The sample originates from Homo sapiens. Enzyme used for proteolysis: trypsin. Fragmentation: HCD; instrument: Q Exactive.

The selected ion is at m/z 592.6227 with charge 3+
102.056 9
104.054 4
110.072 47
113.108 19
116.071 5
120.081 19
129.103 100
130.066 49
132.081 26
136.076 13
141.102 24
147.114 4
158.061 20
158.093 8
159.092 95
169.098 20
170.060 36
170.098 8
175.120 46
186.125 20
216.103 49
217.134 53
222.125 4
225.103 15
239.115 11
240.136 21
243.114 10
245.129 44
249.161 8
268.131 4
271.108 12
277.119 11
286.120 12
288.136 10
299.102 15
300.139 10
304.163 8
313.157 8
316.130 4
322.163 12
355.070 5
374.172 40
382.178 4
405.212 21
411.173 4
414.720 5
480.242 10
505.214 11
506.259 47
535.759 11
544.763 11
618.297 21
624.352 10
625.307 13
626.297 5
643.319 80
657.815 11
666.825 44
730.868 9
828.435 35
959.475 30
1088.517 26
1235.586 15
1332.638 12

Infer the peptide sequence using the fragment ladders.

Taking the precursor at m/z 592.6227 with its charge of 3+, we get a neutral mass of 1774.846 Da.

Start at 19.018 (water plus a proton) and follow the y series from the C-terminus:
y1 175.120: +156.102 = R
y2 304.163: +129.043 = E
y3 405.212: +101.049 = T
y4 506.259: +101.047 = T
y5 643.319: +137.060 = H
y6 828.435: +185.116 = K(+57.02)
y7 959.475: +131.040 = M
y8 1088.517: +129.042 = E
y9 1235.586: +147.069 = F
y10 1332.638: +97.052 = P
Gap between the last y ion and the whole peptide (MH+): 443.22 = a stretch that the mass alone does not identify

From these steps alone: (443.22 Da)PFEMK[+57.0215]HTTER.

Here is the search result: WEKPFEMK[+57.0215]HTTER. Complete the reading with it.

443.22 = WEK (calculated 443.217)
Its calculated mass is 1774.846 Da, and the precursor gives 1774.846.

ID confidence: fairly high
Assignments: 159.092 is immonium W | 643.319 is y5+ | 217.134 is internal-PF-CO | 506.259 is y4+ | 110.072 is immonium H | 175.120 is y1+ | 245.129 is internal-PF | 666.825 is y10++ | 374.172 is internal-PFE | 828.435 is y6+ | 959.475 is y7+ | 1088.517 is y8+ | 405.212 is y3+ | 618.297 is y9++ | 120.081 is immonium F | 1235.586 is y9+ | 625.307 is y5-H2O+ | 1332.638 is y10+ | 322.163 is y5++ | 239.115 is internal-HT | 657.815 is y10-H2O++ | 544.763 is y8++ | 535.759 is y8-H2O++ | 277.119 is internal-FE | 505.214 is internal-PFEM | 288.136 is a2+ | 480.242 is y7++ | 102.056 is immonium E | 730.868 is y11++ | 313.157 is y5-H2O++ | 304.163 is y2+ | 158.093 is y1-NH3+ | 414.720 is y6++ | 626.297 is y5-NH3+ | 104.054 is immonium M | 316.130 is b2+